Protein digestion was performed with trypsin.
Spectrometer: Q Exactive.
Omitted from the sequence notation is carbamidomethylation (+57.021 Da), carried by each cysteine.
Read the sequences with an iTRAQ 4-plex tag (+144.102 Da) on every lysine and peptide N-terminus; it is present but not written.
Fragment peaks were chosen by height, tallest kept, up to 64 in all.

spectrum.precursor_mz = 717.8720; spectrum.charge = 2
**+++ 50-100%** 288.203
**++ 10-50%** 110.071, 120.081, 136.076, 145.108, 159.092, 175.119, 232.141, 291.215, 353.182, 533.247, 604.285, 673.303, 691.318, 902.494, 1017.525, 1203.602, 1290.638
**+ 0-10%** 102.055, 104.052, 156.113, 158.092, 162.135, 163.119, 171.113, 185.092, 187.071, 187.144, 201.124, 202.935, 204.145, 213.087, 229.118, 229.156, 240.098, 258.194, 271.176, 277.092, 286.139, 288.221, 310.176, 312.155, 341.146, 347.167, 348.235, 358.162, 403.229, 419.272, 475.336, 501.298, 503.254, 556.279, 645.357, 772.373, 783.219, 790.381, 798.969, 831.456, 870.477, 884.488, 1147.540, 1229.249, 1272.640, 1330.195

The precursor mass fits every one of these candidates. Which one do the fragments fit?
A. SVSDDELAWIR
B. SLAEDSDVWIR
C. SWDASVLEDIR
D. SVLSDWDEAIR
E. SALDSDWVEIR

Option C: SWDASVLEDIR. Tally of matched b and y ions: 5 for A, 5 for B, 14 for C, 5 for D and 5 for E.

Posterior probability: 0.99
Annotated peaks:
y2	288.203
y1	175.119
b3	533.247
tag ion	145.108
y8	902.494
b1	232.141
b4	604.285
imm W	159.092
y9	1017.525
b5-H2O	673.303
y10	1203.602
b5	691.318
y1-NH3	158.092
y7	831.456
y2-NH3	271.176
y3	403.229
b6-H2O	772.373
imm E	102.055
a1	204.145
b6	790.381
internal-DI	229.118
y5	645.357
internal-DA	187.071
internal-DI-CO	201.124
y8-H2O	884.488
b9	1147.540
internal-LED	358.162